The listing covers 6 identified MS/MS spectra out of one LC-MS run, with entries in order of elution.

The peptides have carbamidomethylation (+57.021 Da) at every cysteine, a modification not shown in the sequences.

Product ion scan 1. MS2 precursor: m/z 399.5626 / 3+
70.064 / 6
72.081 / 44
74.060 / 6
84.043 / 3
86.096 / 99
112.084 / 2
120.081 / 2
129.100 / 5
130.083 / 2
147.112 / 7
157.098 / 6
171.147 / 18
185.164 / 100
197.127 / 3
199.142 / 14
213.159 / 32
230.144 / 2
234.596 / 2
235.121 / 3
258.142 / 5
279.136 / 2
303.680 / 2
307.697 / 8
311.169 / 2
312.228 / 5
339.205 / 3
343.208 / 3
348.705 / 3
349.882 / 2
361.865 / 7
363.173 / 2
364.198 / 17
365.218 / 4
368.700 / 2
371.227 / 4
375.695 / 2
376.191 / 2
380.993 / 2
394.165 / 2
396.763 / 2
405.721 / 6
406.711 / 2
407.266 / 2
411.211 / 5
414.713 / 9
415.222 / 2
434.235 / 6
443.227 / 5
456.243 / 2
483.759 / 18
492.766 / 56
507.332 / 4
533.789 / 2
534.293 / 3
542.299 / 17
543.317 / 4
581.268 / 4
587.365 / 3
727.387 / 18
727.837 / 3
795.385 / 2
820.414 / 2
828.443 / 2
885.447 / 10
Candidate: IVVGTPHQFAK
Chance of being right: 0.99
Formula: C56H89N15O14; Calculated monoisotopic mass: 1195.6713 Da; Protein match: LRRC37A/B like protein 1 C-terminal domain-containing protein (LOC100063851, A0A9L0T5T2)
Fragment matches:
185.164  a2
86.096  imm L/I
492.766  y9^2+
72.081  imm V
213.159  b2
727.387  y6
483.759  y9-H2O^2+
171.147  int VV-CO
542.299  y10^2+
364.198  y6^2+
199.142  int VV
885.447  y8
147.112  y1
405.721  y7-H2O^2+
74.060  y1^2+
157.098  int VG
70.064  imm P
443.227  y8^2+
312.228  b3
365.218  y3
235.121  int PH
84.043  imm Q-NH3
533.789  y10-NH3^2+
828.443  y7
120.081  imm F

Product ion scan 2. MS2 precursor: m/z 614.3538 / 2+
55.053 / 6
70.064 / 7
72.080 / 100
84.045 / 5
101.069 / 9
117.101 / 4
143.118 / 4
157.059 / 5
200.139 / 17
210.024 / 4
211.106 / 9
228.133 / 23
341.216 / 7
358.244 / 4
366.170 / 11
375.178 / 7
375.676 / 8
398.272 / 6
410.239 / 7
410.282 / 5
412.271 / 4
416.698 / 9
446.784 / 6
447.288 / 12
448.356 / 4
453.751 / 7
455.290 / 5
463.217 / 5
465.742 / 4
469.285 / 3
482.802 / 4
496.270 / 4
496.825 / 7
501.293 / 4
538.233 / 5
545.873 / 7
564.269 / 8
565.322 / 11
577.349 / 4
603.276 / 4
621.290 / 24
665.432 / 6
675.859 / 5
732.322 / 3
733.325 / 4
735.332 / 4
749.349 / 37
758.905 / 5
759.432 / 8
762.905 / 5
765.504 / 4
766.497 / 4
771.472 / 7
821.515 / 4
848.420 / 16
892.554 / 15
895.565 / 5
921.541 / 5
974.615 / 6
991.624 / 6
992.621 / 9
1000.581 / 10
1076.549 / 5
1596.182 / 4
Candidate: VQLQLQTELR
Chance of being right: 0.85
Formula: C53H94N16O17; Calculated monoisotopic mass: 1226.6983 Da; Protein match: Coiled-coil domain containing 136 (CCDC136, F6QKD5)
Fragment matches:
72.080  imm V
228.133  b2
200.139  a2
1000.581  y8
101.069  imm Q
211.106  b2-NH3
759.432  y6
341.216  b3
84.045  imm E-H2O
469.285  b4
Further peaks fit a co-eluting peptide: KAVVGPLVGAVVQGTNSSR (3+, m/z 613.68): b4 398.272, y5 564.269, y6 621.290, b7 665.432, y7 749.349, y8 848.420, b10 892.554, b11 991.624

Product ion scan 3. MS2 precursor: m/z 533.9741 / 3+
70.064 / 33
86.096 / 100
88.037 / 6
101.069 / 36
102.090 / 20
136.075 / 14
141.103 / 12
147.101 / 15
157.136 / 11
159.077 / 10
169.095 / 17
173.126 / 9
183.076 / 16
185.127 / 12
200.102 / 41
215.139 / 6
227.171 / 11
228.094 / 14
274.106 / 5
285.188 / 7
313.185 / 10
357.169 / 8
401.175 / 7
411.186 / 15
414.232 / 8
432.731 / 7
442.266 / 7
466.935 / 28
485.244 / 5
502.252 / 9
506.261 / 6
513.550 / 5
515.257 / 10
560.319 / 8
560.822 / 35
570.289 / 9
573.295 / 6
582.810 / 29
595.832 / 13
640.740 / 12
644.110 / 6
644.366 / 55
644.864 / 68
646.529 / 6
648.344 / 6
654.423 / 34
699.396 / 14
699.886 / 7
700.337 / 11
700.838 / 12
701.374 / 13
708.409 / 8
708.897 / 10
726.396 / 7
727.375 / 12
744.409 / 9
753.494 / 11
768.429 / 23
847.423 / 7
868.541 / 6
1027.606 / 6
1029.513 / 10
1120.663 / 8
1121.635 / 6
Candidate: LAQPAPYSAIKEAIK
Chance of being right: 0.90
Formula: C74H122N18O21; Calculated monoisotopic mass: 1598.9032 Da; Protein match: Glyceraldehyde-3-phosphate dehydrogenase (GAPDHS, A0A3Q2LU41)
Fragment matches:
86.096  imm L/I
644.864  y12^2+ iso1
644.366  y12^2+
101.069  imm Q
70.064  imm P
136.075  imm Y
699.396  y13-H2O^2+
595.832  y11^2+
185.127  b2
157.136  a2
313.185  b3
560.319  y10^2+
285.188  a3
699.886  y13-NH3^2+
442.266  y4-H2O

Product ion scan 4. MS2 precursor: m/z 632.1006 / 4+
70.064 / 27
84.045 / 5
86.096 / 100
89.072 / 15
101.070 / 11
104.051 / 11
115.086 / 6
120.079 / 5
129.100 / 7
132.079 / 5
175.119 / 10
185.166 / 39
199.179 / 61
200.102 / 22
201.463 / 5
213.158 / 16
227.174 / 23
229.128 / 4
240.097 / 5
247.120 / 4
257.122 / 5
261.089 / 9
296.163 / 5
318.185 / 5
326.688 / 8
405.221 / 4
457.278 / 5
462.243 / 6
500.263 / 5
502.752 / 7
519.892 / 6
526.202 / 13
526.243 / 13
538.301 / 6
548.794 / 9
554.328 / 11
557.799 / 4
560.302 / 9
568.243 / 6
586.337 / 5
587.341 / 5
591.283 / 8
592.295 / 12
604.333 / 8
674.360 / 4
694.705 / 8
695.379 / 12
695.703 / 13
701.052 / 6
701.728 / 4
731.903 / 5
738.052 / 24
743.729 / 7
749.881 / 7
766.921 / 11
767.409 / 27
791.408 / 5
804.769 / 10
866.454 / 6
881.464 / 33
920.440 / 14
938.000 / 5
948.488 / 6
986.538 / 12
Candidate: LLAQQPLPVHQPHSLVSEGFTVK
Chance of being right: 0.90
Formula: C116H185N31O32; Calculated monoisotopic mass: 2524.3802 Da; Protein match: Parkin coregulated (PACRG, A0A3Q2HYS0)
Fragment matches:
86.096  imm L/I
199.179  a2
881.464  y16^2+
70.064  imm P
227.174  b2
986.538  y18^2+
554.328  b5
101.070  imm Q
804.769  y22^3+
462.243  int PVHQ
866.454  y8
938.000  y17^2+
84.045  imm E-H2O
120.079  imm F
557.799  y20^4+

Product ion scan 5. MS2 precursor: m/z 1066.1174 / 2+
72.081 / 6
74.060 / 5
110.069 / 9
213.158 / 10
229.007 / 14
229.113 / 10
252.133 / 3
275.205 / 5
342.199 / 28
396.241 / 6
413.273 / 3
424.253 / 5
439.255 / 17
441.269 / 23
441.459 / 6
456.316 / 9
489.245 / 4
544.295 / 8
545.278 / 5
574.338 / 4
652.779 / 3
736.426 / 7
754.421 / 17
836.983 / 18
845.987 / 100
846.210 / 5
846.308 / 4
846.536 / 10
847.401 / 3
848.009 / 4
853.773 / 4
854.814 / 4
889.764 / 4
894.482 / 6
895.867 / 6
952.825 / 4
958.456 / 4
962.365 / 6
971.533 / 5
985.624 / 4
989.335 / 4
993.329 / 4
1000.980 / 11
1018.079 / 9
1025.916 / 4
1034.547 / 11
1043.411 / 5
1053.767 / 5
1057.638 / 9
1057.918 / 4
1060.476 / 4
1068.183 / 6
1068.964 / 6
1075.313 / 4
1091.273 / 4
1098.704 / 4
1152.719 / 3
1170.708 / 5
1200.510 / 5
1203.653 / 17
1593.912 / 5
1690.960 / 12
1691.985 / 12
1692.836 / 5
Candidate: VELVPPTPAEIPTAIQSLKK
Chance of being right: 0.90
Formula: C98H167N23O29; Calculated monoisotopic mass: 2130.2300 Da
Fragment matches:
845.987  y16^2+
342.199  b3
441.269  b4
836.983  y16-H2O^2+
439.255  int ELVP
1690.960  y16
736.426  b7
72.081  imm V
74.060  imm T
1593.912  y15
275.205  y2
1098.704  y10
413.273  a4

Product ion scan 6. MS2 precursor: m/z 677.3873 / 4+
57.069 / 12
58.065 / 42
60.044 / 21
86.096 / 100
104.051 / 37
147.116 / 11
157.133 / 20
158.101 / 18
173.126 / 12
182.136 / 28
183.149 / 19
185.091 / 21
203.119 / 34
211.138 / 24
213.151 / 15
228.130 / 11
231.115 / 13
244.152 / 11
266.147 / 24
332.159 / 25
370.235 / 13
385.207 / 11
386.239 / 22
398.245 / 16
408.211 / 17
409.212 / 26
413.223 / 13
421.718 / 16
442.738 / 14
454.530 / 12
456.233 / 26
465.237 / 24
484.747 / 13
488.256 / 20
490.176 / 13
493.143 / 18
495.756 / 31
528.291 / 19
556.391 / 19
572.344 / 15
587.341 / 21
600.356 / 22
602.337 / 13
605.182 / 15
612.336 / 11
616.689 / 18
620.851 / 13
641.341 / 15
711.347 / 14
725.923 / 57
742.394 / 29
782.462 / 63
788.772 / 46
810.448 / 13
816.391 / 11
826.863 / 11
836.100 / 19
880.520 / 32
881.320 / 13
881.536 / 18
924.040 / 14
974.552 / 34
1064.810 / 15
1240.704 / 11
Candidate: MVTVGIASTSPVLPLPDVMLLARPTK
Chance of being right: 0.90
Formula: C122H212N30O34S2; Calculated monoisotopic mass: 2705.5224 Da; Protein match: Golgi associated RAB2B interactor family member 3 (GARIN3, A0A9L0SY79)
Fragment matches:
86.096  imm L/I
782.462  y14^2+
725.923  y13^2+
104.051  imm M
974.552  y18^2+
203.119  a2
880.520  y16^2+
332.159  b3
587.341  y16^3+
60.044  imm S
488.256  b5
572.344  y5
924.040  y17^2+
620.851  y11^2+
231.115  b2
413.223  b4-H2O
612.336  y11-NH3^2+
1240.704  y11
385.207  int TSPV

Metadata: The sample was obtained from Equus caballus. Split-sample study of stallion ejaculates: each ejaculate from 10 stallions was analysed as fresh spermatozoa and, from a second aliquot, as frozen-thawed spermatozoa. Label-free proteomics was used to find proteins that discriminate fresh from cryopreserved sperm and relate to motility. The sample: material: spermatozoa; method: reversed-phase UHPLC, positive ESI, Q-TOF, auto MS/MS, label-free. Protease used: trypsin. The technique used to fragment the peptides was CID.